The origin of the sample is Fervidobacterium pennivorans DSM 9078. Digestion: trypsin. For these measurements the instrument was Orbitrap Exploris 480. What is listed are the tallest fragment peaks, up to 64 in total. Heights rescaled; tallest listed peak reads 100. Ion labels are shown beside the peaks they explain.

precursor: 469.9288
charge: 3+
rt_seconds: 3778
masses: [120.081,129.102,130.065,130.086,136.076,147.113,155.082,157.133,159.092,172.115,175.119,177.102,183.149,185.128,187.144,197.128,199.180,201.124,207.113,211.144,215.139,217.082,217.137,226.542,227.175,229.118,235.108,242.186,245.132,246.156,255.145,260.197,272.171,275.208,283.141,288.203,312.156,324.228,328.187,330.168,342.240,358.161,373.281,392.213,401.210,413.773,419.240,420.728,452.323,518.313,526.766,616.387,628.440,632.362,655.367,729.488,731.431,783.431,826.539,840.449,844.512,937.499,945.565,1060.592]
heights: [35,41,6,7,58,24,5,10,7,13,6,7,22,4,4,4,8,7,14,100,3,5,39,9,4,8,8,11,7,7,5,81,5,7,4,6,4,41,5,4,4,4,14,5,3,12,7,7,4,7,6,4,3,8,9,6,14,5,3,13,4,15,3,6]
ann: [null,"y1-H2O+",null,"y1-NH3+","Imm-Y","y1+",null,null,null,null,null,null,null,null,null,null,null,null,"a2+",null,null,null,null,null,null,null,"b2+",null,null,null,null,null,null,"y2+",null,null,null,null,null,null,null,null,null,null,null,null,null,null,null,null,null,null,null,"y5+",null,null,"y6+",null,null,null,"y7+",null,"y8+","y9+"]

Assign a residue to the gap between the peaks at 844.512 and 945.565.
The match is threonine (T): gap 101.053, residue mass 101.048.

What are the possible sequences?
YAIDTIVEEVKK
Reliability: 99%
Alternatives: none found

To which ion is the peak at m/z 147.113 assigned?
The ion at m/z 147.113 is y1+, corresponding to the last residue (K), charge 1+.

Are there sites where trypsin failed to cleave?
1 altogether: after K11.

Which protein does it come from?
Adenine phosphoribosyltransferase (apt, H9UDI3), residues 35 to 46.